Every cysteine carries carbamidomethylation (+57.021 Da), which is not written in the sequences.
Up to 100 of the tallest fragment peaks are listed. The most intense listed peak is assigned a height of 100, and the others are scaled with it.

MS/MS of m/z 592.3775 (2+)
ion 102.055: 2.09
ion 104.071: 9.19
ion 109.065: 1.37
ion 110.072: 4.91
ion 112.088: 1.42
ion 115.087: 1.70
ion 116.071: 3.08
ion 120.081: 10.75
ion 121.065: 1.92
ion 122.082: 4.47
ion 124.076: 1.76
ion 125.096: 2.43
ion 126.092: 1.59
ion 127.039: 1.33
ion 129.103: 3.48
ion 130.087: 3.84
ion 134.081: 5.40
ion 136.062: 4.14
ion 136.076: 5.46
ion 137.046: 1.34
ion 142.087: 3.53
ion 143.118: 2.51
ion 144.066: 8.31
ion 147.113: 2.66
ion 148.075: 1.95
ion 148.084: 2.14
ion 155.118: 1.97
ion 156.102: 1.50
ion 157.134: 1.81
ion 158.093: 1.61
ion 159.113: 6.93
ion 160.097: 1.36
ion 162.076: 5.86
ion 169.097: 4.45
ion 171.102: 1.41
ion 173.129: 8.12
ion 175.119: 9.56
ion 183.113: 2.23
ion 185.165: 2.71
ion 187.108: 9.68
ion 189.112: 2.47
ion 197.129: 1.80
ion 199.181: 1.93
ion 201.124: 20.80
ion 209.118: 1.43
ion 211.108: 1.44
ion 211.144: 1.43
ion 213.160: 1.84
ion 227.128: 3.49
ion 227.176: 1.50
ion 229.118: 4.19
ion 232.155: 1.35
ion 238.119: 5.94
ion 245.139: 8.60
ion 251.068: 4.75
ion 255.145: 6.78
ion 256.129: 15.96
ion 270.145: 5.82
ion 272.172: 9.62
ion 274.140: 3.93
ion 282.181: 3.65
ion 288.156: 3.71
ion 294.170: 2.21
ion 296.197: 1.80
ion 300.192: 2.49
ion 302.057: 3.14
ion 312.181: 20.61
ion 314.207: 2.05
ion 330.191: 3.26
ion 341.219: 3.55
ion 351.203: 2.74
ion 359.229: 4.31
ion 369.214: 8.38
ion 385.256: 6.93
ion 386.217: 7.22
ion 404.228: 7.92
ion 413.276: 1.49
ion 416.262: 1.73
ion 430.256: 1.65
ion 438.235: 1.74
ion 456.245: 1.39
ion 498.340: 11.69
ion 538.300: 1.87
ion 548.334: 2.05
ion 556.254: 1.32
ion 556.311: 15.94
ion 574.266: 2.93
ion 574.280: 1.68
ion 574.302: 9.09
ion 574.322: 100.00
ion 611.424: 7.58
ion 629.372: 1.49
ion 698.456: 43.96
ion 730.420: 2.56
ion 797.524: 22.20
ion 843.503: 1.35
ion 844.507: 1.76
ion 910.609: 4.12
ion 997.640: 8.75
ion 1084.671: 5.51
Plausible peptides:
  VSSLVSIILPR - 0.75
  VSSLVSLILPR - 0.15
  VSSIVSLILPR - 0.10
Fragment assignments (first sequence): 112.088 -> immonium R-NH3, 158.093 -> y1-NH3, 159.113 -> a2, 169.097 -> b2-H2O, 175.119 -> y1, 187.108 -> b2, 255.145 -> y2-NH3, 256.129 -> b3-H2O, 270.145 -> internal SSL-H2O, 272.172 -> y2, 274.140 -> b3, 282.181 -> internal SLV-H2O, 288.156 -> internal SSL, 296.197 -> internal SII-H2O, 300.192 -> internal SLV, 314.207 -> internal SII, 341.219 -> y6-NH3^2, 369.214 -> b4-H2O, 385.256 -> y3, 413.276 -> internal LVSI, 498.340 -> y4, 611.424 -> y5, 698.456 -> y6, 797.524 -> y7, 910.609 -> y8, 997.640 -> y9, 1084.671 -> y10

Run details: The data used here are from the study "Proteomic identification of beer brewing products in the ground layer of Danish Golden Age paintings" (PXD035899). Experimental condition: material: painting ground layer (canvas). Protein cleavage by trypsin. Spectra from Q Exactive HF, fragmentation method HCD.